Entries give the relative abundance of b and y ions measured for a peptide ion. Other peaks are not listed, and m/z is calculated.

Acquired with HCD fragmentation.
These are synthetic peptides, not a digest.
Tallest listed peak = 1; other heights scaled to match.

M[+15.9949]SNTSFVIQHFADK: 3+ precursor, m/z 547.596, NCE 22
147.113	0.187 = y1
235.075	0.378 = b2
349.118	0.063 = b3
429.727	0.423 = y7^2+
479.261	0.314 = y8^2+
480.245	0.143 = y4
552.795	0.440 = y9^2+
581.271	0.060 = b10^2+
596.311	0.677 = y10^2+
617.304	0.248 = y5
646.835	0.569 = y11^2+
684.266	0.117 = b6
703.857	1.000 = y12^2+
745.363	0.318 = y6
747.373	0.815 = y13^2+
783.334	0.203 = b7
858.447	0.245 = y7
957.515	0.050 = y8

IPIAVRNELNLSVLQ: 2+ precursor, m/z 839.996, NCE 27
147.076	0.550 = y1
211.144	0.086 = b2
260.160	1.000 = y2
324.228	0.042 = b3
359.229	0.084 = y3
395.265	0.041 = b4
446.261	0.105 = y4
447.264	0.020 = b8^2+
494.334	0.020 = b5
503.806	0.015 = b9^2+
559.345	0.041 = y5
560.827	0.341 = b10^2+
617.369	0.281 = b11^2+
642.867	0.009 = y11^2+
650.435	0.026 = b6
660.885	0.340 = b12^2+
673.388	0.032 = y6
710.420	0.151 = b13^2+
764.478	0.013 = b7
766.962	0.087 = b14^2+
783.454	0.021 = y14^2+
786.472	0.007 = y7
893.520	0.060 = b8
1006.604	0.102 = b9
1120.647	0.118 = b10
1185.659	0.026 = y10
1233.731	0.178 = b11
1284.727	0.021 = y11
1320.763	0.158 = b12
1355.764	0.041 = y12
1419.832	0.473 = b13
1468.848	0.021 = y13
1532.916	0.161 = b14
1565.901	0.009 = y14

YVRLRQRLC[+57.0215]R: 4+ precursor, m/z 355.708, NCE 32
175.119	1.000 = y1
224.620	0.090 = y3^2+
230.147	0.101 = b5^3+
263.139	0.114 = b2
302.671	0.081 = y4^2+
324.867	0.166 = b7^3+
334.531	0.263 = y7^3+
335.150	0.835 = y2
344.716	0.191 = b5^2+
366.700	0.479 = y5^2+
386.565	0.197 = y8^3+
408.746	0.121 = b6^2+
419.240	0.125 = b3
419.588	0.614 = y9^3+
448.234	0.587 = y3
604.335	0.071 = y4